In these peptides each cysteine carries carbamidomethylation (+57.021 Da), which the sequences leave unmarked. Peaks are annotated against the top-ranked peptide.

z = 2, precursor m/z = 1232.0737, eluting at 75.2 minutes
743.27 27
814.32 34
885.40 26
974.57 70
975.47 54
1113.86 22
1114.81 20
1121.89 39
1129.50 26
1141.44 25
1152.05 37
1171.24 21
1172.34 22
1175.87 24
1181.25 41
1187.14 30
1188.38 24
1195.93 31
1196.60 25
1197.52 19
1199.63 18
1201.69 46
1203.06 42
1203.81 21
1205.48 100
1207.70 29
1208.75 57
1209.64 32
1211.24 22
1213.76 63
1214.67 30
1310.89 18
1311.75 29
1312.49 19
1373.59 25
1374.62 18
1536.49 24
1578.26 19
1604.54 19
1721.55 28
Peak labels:
743.27,y7
814.32,y8 +A
885.40,y9 +A
1129.50,y11 +LM
1373.59,y13 +ED
1536.49,y14 +Y
1121.89,y21++
1141.44,y22-H2O++
1374.62,y13 isotope
Ranked matches:
- YGYN(+0.98)AATGQYEDLMAAGIIDPTK [likely, 70%]
- YGYNAATGQ(+0.98)YEDLMAAGIIDPTK [long shot, 5%]

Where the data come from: Proteolysis: trypsin. Spectra were acquired by CID fragmentation. Fragment masses are of low resolution, good to about 0.5 m/z.